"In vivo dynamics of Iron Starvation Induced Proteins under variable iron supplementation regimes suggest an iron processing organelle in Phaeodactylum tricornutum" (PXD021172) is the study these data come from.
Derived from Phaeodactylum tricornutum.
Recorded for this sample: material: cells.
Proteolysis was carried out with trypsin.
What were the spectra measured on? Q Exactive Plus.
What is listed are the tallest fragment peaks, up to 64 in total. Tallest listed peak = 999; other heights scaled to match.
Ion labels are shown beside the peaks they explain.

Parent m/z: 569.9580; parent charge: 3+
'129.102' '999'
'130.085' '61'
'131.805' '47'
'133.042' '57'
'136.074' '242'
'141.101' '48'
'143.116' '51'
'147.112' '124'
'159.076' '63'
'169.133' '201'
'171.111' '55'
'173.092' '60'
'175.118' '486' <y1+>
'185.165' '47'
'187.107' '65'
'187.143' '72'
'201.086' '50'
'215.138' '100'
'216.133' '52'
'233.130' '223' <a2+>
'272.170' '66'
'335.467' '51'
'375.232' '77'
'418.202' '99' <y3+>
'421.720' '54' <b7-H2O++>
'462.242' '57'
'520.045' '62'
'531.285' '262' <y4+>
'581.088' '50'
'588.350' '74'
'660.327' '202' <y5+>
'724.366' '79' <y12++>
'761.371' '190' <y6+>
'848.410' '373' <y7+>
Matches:
1) M(ox)IKVDKESTELQDR: 0.99
Elemental formula: C70H122N20O27S
Theoretical neutral mass: 1706.8509 Da
Precursor error: +0.7 ppm
Backbone bonds with an ion: 7 of 13
From protein: Heat shock protein Hsp90 (HSP90, B7GEF7)
Protein's organism: Phaeodactylum tricornutum
Measured neutral mass: 1706.852 Da
Order taken from the database: M1-I2, K3-E7, Q12-D13